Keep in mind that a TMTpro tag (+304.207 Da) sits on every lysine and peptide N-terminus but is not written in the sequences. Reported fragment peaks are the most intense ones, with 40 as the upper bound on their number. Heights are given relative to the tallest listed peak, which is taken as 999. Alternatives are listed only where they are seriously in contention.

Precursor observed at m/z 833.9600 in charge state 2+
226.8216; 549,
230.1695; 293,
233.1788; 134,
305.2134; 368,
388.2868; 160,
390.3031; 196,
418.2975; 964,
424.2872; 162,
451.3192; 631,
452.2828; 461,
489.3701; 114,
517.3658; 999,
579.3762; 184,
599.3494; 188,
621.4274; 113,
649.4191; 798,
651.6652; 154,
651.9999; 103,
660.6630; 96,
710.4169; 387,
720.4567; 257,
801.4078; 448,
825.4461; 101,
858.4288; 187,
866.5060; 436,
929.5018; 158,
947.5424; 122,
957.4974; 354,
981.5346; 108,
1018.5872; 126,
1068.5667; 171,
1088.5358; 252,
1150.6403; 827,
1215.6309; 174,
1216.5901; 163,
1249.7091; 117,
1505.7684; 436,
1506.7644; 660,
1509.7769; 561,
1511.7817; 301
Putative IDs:
1. FFSDGVMQK - firm, 99%
Modified residues: only the fixed ones | Calculated mass: 1665.9046 Da | Precursor error: +0.5 ppm | Bond coverage: 8 of 8
Fragment assignments:
intact tag 305.2134
a1 424.2872
y1 451.3192
b1 452.2828
y2 579.3762
b2 599.3494
y3 710.4169
b4 801.4078
precursor-NH3(2+) 825.4461
b5 858.4288
y5 866.5060
a6 929.5018
b6 957.4974
y6 981.5346
y7 1068.5667
b7 1088.5358
y8 1215.6309
b8 1216.5901

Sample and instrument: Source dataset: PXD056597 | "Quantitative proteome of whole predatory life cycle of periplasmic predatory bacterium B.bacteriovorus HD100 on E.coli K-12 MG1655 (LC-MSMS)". Biological source: Bdellovibrio bacteriovorus HD100. The sample: strain: HD100 and K-12 MG1655; material: cell pellet; genotype: wild type; medium: Ca/HEPES buffer. The peptides result from digestion with trypsin. Mass spectrometer used: Orbitrap Fusion Lumos.